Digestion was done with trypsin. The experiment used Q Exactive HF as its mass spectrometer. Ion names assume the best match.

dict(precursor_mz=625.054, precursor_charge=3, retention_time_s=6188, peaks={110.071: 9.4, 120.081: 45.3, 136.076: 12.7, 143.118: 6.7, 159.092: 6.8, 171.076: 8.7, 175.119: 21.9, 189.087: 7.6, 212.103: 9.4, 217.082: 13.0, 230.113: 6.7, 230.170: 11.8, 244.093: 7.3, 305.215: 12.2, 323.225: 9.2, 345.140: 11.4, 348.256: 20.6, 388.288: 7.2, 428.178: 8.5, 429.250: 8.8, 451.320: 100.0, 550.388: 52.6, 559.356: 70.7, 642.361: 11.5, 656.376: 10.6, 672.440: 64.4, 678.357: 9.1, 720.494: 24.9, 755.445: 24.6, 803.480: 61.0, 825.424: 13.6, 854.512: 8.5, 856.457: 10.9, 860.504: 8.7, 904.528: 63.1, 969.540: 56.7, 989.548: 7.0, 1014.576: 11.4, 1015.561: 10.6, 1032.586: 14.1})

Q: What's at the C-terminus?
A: It is lysine (K).

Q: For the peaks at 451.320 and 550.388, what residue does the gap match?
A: Here the gap is 99.068, a match for valine (V) with its residue mass of 99.068.

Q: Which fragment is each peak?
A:
* 451.320 = y1 +K(tmtpro)
* 550.388 = y2 +V
* 720.494 = y4 +GL
* 429.250 = b4
* 656.376 = b6 +LN
* 755.445 = b7 +V
* 854.512 = b8 +V
* 969.540 = b9 +D
* 642.361 = internal PAFLNV
* 120.081 = imm(F)
* 305.215 = tag ion

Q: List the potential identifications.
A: IPAFLNVVDIAGLVK(tmtpro) (confidence 0.99)

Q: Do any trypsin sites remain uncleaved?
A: None were missed.

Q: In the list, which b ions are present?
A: b4, b6, b7, b8 and b9.